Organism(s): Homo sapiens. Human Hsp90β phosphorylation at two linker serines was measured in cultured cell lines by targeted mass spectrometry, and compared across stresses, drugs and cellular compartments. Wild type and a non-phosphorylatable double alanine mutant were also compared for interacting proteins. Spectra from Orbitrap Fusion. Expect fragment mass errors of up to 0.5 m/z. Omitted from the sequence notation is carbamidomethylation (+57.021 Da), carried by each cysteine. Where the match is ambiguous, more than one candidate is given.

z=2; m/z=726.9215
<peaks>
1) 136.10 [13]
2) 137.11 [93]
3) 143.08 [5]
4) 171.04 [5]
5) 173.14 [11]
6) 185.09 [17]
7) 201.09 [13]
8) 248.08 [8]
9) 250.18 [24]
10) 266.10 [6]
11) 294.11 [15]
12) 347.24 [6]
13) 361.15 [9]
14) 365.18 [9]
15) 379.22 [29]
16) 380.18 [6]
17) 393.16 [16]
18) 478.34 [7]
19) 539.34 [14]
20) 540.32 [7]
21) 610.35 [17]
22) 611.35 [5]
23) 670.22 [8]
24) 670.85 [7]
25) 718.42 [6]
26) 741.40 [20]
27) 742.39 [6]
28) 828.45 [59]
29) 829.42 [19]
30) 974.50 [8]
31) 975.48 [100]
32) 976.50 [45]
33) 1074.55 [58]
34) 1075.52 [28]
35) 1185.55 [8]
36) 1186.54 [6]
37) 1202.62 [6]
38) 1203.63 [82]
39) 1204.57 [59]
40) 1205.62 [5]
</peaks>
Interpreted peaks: 185.09 (y1), 539.34 (y5), 610.35 (y6), 741.40 (y7), 828.45 (y8), 975.48 (y9), 1074.55 (y10), 1203.63 (y11), 670.22 (y12 2+), 250.18 (b2), 379.22 (b3), 478.34 (b4), 266.10 (y2-H2O), 365.18 (y3-H2O), 1185.55 (y11-H2O), 361.15 (b3-H2O), 380.18 (b3 isotope), 540.32 (y5 isotope), 611.35 (y6 isotope), 742.39 (y7 isotope), 829.42 (y8 isotope), 976.50 (y9 isotope), 1075.52 (y10 isotope), 1204.57 (y11 isotope)
Proposed sequence: LK[+8.0142]EVFSMAGVVVR[+10.0083] (confidence 0.99)
PTMs: a heavy SILAC label on K2 and a heavy SILAC label on R13 | Formula: C53[13C]12H111N11[15N]6O17S | Share of listed intensity explained: 74% | Bonds covered: 9 of 12 | From protein: Heterogeneous nuclear ribonucleoprotein M (HNRNPM, P52272) | Location: 220-232 | Order not shown by the fragments: G9-V12